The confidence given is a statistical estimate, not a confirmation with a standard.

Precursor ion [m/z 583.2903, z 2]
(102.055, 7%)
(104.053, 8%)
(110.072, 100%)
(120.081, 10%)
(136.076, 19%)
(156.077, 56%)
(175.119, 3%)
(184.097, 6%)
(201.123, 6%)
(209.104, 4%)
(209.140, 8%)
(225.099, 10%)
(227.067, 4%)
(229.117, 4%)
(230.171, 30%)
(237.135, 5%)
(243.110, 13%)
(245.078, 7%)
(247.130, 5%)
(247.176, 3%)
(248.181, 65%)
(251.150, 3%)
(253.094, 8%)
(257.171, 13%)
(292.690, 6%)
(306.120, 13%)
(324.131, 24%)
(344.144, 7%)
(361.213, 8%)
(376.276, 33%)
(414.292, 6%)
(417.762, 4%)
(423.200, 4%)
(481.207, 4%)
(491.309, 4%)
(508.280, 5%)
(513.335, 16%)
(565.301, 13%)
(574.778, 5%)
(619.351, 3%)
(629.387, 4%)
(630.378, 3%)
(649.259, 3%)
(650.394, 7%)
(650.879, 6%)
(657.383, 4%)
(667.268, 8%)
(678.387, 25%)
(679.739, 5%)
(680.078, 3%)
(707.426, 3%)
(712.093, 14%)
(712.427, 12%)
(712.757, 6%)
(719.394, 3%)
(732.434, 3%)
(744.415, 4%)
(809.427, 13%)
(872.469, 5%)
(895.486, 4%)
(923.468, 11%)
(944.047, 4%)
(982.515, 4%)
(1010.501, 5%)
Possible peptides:
1) (+229.16)-MFGLMNSH | secure, 99%
Formula: C48[13C]4H81N12[15N]O13S2
Calculated monoisotopic mass: 1164.5623 Da
Error: +3.2 ppm
Intensity explained: 45%
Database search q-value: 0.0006
Cleavage: one end was not made by the enzyme
Residues whose order the peaks leave open: none
Ion assignments: 104.053 M immonium; 110.072 H immonium; 120.081 F immonium; 156.077 y1; 225.099 y2-H2O; 230.171 intact tag; 243.110 y2; 361.213 b1; 508.280 b2; 565.301 b3; 574.778 prec-NH3^2; 650.394 a4; 678.387 b4; 809.427 b5; 923.468 b6; 1010.501 b7

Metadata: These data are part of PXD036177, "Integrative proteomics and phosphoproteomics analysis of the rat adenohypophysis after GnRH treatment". Biological source: Rattus norvegicus. Protease for the digest: trypsin. Precursors were fragmented using HCD; instrument: Q Exactive HF.